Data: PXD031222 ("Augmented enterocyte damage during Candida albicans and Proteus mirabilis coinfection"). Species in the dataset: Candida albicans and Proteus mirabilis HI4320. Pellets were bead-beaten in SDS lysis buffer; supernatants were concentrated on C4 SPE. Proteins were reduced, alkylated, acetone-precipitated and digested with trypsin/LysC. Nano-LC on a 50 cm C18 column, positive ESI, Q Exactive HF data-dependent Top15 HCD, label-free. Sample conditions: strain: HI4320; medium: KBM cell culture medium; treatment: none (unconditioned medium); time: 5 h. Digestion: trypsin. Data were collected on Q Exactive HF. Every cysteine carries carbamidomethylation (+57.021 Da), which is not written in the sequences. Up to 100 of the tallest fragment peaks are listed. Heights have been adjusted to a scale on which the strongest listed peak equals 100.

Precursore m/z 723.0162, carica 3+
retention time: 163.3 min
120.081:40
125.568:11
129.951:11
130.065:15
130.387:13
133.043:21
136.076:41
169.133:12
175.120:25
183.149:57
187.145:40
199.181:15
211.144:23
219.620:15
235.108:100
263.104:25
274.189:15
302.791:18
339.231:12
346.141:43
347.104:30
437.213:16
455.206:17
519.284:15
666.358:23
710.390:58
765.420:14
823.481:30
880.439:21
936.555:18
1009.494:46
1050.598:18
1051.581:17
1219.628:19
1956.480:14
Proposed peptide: DFTLCADMYNLLGIHEVR (confidence 0.90)
Modifications: only the fixed ones; Chemical formula: C95H147N25O29S2; Theoretical neutral mass: 2166.0238 Da; Precursor mass error: +1.4 ppm; Explained intensity: 53%; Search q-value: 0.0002; Organism: Proteus mirabilis; Stretches of unproven order: D1-F2, T3-Y9, G13-E16
Fragment assignments: 120.08 = imm(F) | 133.04 = imm(C(cam)) | 136.08 = imm(Y) | 175.12 = y1 | 235.11 = a2 | 263.10 = b2 | 274.19 = y2 | 346.14 = b3-H2O | 347.10 = internal CAD | 437.21 = internal GIHE | 710.39 = y6 | 823.48 = y7 | 936.56 = y8 | 1050.60 = y9